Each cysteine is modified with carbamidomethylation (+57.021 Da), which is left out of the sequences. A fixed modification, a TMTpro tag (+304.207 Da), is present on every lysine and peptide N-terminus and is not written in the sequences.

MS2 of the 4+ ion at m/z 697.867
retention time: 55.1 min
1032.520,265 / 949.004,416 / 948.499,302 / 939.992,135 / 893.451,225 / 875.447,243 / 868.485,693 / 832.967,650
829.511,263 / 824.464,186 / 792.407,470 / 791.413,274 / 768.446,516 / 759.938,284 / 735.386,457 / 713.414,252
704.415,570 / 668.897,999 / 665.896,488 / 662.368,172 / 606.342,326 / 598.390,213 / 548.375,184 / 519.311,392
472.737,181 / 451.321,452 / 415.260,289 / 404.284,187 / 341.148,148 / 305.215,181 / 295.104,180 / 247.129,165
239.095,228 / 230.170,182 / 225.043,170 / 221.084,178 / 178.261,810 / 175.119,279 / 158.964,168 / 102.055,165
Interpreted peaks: {"175.119": "y1 +R", "668.897": "y11 2+", "704.415": "y12 2+ +A", "768.446": "y13 2+ +Q", "832.967": "y14 2+ +E", "868.485": "y15 2+ +A", "948.499": "y16 2+ +C", "404.284": "b1 +V", "519.311": "b2 +D", "606.342": "b3 +S", "735.386": "b4 +E", "792.407": "b5 +G", "893.451": "b6 +T", "759.938": "y13-NH3 2+", "939.992": "y16-NH3 2+", "875.447": "b6-H2O", "102.055": "E immonium", "305.215": "intact tag", "949.004": "y16 2+ iso1"}
Candidate: VDSEGTCAEQAPHFLLRPTSIR (99%)
Mods: only the fixed ones
Elemental formula: C114[13C]7H195N33[15N]2O38S
Calculated monoisotopic mass: 2787.4299 Da
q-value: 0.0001
Protein's organism: Mus musculus

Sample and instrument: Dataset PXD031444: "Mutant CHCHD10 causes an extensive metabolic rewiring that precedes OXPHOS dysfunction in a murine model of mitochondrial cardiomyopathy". Sample source (organism): Mus musculus. Recorded for this sample: material: heart. Proteins were subjected to digestion with trypsin. Instrument: Orbitrap Fusion Lumos, HCD.